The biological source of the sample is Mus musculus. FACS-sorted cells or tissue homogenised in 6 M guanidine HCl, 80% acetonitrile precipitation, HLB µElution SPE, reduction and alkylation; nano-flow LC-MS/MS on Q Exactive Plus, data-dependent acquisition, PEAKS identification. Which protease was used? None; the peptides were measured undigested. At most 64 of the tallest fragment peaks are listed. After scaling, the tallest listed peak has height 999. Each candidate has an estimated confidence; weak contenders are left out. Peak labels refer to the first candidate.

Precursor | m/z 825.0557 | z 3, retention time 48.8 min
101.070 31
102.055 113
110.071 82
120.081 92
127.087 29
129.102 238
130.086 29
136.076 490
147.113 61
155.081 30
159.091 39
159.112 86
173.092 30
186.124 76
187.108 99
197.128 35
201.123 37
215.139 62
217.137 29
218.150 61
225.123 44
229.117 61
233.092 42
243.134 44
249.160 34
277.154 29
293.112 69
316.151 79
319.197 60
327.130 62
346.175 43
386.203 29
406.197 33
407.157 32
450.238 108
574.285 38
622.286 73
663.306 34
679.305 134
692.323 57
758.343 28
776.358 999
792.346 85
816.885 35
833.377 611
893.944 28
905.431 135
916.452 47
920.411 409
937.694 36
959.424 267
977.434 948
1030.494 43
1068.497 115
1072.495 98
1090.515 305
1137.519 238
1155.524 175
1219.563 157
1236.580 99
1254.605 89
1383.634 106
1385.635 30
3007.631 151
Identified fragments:
- 102.06: imm. E
- 120.08: b3-H2O++
- 127.09: int. GP-CO
- 129.10: y1-H2O
- 130.09: y1-NH3
- 136.08: imm. Y
- 147.11: y1
- 155.08: int. GP
- 159.11: int. SV-CO
- 173.09: int. TA
- 186.12: b2
- 187.11: int. SV
- 201.12: y2-NH3
- 215.14: int. EL-CO
- 218.15: y2
- 225.12: int. EL-H2O
- 229.12: int. VE
- 243.13: int. EL
- 249.16: int. LY-CO
- 277.15: int. LY
- 293.11: int. YE
- 316.15: int. SVE
- 319.20: y3
- 327.13: int. PGGD
- 386.20: b4
- 406.20: int. YEL
- 407.16: int. ENY
- 450.24: y4
- 622.29: y6
- 663.31: b6
- 679.31: y7
- 692.32: b12++
- 758.34: y8-H2O
- 776.36: y8
- 792.35: b7
- 833.38: y9
- 905.43: b8
- 920.41: y10
- 959.42: y11-H2O
- 977.43: y11
- 1068.50: b9
- 1072.50: y12-H2O
- 1090.52: y12
- 1137.52: b10-H2O
- 1155.52: b10
- 1219.56: y13
- 1236.58: b11-H2O
- 1254.61: b11
- 1383.63: b12
Sequence: GKAENYELYSVELGSGPGGDMTAK (99%)
PTMs: none
Elemental formula: C106H165N27O39S
Calculated monoisotopic mass: 2472.1479 Da
Error: -1.1 ppm
Share of listed intensity explained: 91%
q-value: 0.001
From protein: Potassium-transporting ATPase alpha chain 1 (Atp4a, Q64436)
Species: Mus musculus
Precursor neutral mass: 2472.145 Da
Residues the ladder does not order: G1-K2, A3-E4, N5-Y6, G19-D20